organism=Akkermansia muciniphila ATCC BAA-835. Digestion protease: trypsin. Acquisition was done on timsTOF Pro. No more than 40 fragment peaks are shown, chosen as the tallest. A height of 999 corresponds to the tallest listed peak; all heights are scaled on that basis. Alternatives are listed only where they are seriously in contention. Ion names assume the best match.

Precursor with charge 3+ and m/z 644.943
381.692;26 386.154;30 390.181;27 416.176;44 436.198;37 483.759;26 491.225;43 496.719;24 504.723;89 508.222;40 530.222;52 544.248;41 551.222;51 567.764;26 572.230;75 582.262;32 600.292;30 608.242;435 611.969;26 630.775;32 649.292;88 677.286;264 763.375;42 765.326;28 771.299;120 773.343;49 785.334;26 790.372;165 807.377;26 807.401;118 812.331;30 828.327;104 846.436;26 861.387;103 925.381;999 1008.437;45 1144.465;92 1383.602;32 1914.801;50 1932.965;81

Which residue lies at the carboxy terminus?
Arginine, symbol R.

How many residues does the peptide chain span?
Number of residues: 16.

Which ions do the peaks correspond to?
ion	m/z
y3	436.198
y4	551.222
y5	608.242
y6	771.299
y6^2+	386.154
y7	828.327
y8	925.381
y9^2+	572.230
b4	416.176
b5	530.222
b6	677.286
b7	790.372
b8	1008.437
b8^2+	504.723
y8-64	861.387
b7-17	773.343
b9-18^2+	544.248
a6	649.292

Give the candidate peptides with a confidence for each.
DKDGNFIW(+31.99)PGYGDNM(+15.99)R, probability 90%

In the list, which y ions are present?
y3, y4, y5, y6, y7, y8 and y9.